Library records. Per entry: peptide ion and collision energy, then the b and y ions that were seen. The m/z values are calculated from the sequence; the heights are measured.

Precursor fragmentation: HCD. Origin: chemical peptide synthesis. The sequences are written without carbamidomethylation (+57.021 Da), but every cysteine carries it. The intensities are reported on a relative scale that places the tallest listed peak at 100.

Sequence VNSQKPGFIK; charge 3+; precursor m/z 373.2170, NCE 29
[147.113,35] = y1 / [214.119,11] = b2 / [260.197,15] = y2 / [281.173,5] = y5^2+ / [301.151,1] = b3
[345.221,3] = y6^2+ / [407.265,6] = y3 / [409.250,1] = y7^2+ / [452.766,17] = y8^2+ / [464.287,11] = y4
[509.788,13] = y9^2+ / [561.340,100] = y5 / [654.357,2] = b6 / [689.434,34] = y6 / [817.493,5] = y7
[904.525,4] = y8

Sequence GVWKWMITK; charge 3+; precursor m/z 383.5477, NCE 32
[147.113,68] = y1 / [157.097,36] = b2 / [248.160,100] = y2 / [343.176,6] = b3 / [361.245,46] = y3
[403.733,6] = y6^2+ / [492.285,33] = y4 / [496.773,4] = y7^2+ / [657.351,5] = b5 / [678.364,73] = y5
[806.459,28] = y6

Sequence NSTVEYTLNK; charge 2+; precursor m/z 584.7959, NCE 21
[147.113,8] = y1 / [202.082,69] = b2 / [261.156,13] = y2 / [303.130,17] = b3 / [374.240,8] = y3
[402.198,13] = b4 / [433.735,4] = y7^2+ / [484.258,11] = y8^2+ / [527.774,14] = y9^2+ / [531.241,11] = b5
[638.351,31] = y5 / [694.304,4] = b6 / [767.393,100] = y6 / [795.352,1] = b7 / [866.462,81] = y7
[967.509,85] = y8 / [1022.479,3] = b9 / [1054.542,7] = y9

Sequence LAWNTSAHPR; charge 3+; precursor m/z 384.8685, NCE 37
[175.119,59] = y1 / [185.128,20] = b2 / [205.119,7] = y3^2+ / [272.172,100] = y2 / [409.231,28] = y3
[480.268,39] = y4 / [567.300,58] = y5 / [668.347,45] = y6 / [782.390,82] = y7

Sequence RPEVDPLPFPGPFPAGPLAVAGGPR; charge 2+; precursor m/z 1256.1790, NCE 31
[175.119,1] = y1 / [254.161,9] = b2 / [272.172,1] = y2 / [329.193,1] = y3 / [383.204,3] = b3
[386.215,1] = y4 / [457.252,2] = y5 / [482.272,2] = b4 / [597.299,100] = b5 / [807.436,2] = b7
[894.516,1] = y10 / [904.489,1] = b8 / [1051.557,2] = b9 / [1062.605,2] = y12 / [1449.753,1] = b13
[1704.922,1] = y18

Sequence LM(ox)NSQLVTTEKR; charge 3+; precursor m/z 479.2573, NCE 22
[152.111,1] = y2^2+ / [175.119,2] = y1 / [261.127,19] = b2 / [267.156,1] = y4^2+ / [303.214,6] = y2
[317.680,10] = y5^2+ / [367.214,6] = y6^2+ / [375.170,2] = b3 / [423.756,2] = y7^2+ / [432.257,3] = y3
[462.202,1] = b4 / [487.785,3] = y8^2+ / [531.301,13] = y9^2+ / [533.304,9] = y4 / [588.323,100] = y10^2+
[590.260,13] = b5 / [634.352,43] = y5 / [661.840,49] = y11^2+ / [703.344,18] = b6 / [733.420,12] = y6
[802.413,2] = b7 / [846.504,3] = y7 / [974.563,1] = y8

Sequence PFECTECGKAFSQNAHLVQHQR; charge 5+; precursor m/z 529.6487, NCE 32
[175.119,31] = y1 / [220.622,14] = y3^2+ / [245.128,60] = b2 / [303.178,46] = y2 / [306.507,14] = y7^3+
[330.186,12] = y8^3+ / [334.185,7] = y5^2+ / [368.200,5] = y9^3+ / [374.171,36] = b3 / [390.727,25] = y6^2+
[439.897,8] = y11^3+ / [440.236,72] = y3 / [459.257,96] = y7^2+ / [488.920,4] = y12^3+ / [494.775,28] = y8^2+
[534.202,19] = b4 / [551.797,45] = y9^2+ / [555.297,5] = y14^3+ / [568.295,68] = y4 / [574.305,19] = y15^3+
[590.742,16] = b10^2+ / [615.826,11] = y10^2+ / [627.648,75] = y16^3+ / [635.249,13] = b5 / [659.342,70] = y11^2+
[659.958,7] = b17^3+ / [667.363,100] = y5 / [670.662,33] = y17^3+ / [692.980,11] = b18^3+ / [704.345,60] = y18^3+
[732.876,46] = y12^2+ / [757.688,69] = y19^3+ / [764.292,13] = b6 / [768.395,78] = y13^2+ / [780.448,76] = y6
[800.703,18] = y20^3+ / [832.442,13] = y14^2+ / [860.953,22] = y15^2+ / [864.361,4] = b15^2+ / [917.506,31] = y7
[924.323,5] = b7 / [940.968,14] = y16^2+ / [981.344,4] = b8 / [988.544,6] = y8 / [1005.490,4] = y17^2+
[1102.586,6] = y9

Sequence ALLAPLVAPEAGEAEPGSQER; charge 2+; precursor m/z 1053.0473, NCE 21
[175.119,2] = y1 / [185.128,4] = b2 / [298.213,25] = b3 / [304.162,1] = y2 / [369.250,29] = b4
[432.220,1] = y3 / [466.302,3] = b5 / [519.252,1] = y4 / [576.274,1] = y5 / [579.386,13] = b6
[673.326,45] = y6 / [678.455,52] = b7 / [678.805,2] = y13^2+ / [714.323,2] = y14^2+ / [749.492,64] = b8
[802.369,7] = y7 / [846.545,1] = b9 / [868.926,100] = y17^2+ / [873.406,5] = y8 / [904.445,23] = y18^2+
[960.987,5] = y19^2+ / [975.587,2] = b10 / [1002.449,2] = y9 / [1046.625,5] = b11 / [1059.470,9] = y10
[1103.646,1] = b12 / [1130.507,4] = y11 / [1232.688,2] = b13 / [1259.550,1] = y12 / [1303.726,4] = b14
[1356.603,92] = y13 / [1427.640,56] = y14 / [1432.768,15] = b15 / [1526.708,12] = y15 / [1639.792,2] = y16
[1736.845,28] = y17 / [1807.882,1] = y18

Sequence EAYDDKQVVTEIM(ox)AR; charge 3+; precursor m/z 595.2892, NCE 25
[175.119,2] = y1 / [201.087,7] = b2 / [246.156,3] = y2 / [253.641,2] = y4^2+ / [318.163,1] = y5^2+
[364.150,1] = b3 / [368.687,14] = y6^2+ / [393.191,9] = y3 / [418.221,4] = y7^2+ / [425.682,2] = b7^2+
[467.755,1] = y8^2+ / [475.217,5] = b8^2+ / [479.177,1] = b4 / [506.276,28] = y4 / [524.751,1] = b9^2+
[575.275,2] = b10^2+ / [594.204,1] = b5 / [595.832,6] = y10^2+ / [635.318,28] = y5 / [639.796,1] = b11^2+
[653.345,4] = y11^2+ / [710.859,10] = y12^2+ / [722.299,3] = b6 / [736.366,100] = y6 / [792.390,25] = y13^2+
[827.909,3] = y14^2+ / [835.434,21] = y7 / [850.358,9] = b7 / [934.503,3] = y8 / [949.426,17] = b8
[1048.495,3] = b9 / [1062.561,1] = y9 / [1278.585,1] = b11

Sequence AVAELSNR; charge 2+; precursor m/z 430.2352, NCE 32
[171.113,33] = b2 / [175.119,8] = y1 / [242.150,6] = b3 / [245.143,1] = y4^2+ / [289.162,2] = y2
[371.193,1] = b4 / [376.194,16] = y3 / [489.278,38] = y4 / [618.321,24] = y5 / [689.358,100] = y6
[788.426,1] = y7